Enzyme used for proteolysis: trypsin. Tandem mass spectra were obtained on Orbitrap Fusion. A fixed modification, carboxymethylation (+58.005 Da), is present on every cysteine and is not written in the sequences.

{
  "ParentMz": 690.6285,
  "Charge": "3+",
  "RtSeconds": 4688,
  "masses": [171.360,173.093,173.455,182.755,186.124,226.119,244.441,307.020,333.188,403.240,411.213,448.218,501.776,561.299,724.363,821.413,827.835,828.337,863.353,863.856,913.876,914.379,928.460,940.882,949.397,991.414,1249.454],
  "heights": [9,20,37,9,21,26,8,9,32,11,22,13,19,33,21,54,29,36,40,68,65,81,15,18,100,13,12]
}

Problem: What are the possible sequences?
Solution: ATATACRPCPCPYIDASR (prob. 99%)

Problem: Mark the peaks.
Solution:
b2	173.093
b3-H2O	226.119
y3	333.188
y7^2+	411.213
y4	448.218
y5	561.299
y6	724.363
y7	821.413
y13^2+	827.835
y13^2+ iso1	828.337
y14^2+	863.353
y14^2+ iso1	863.856
y15^2+	913.876
y15^2+ iso1	914.379
y16-NH3^2+	940.882
y16^2+	949.397
b9	991.414
b11	1249.454

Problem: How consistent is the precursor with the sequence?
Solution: That is an error of -0.8 ppm, since the calculated m/z is 690.6290.

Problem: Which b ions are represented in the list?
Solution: b2, b9 and b11.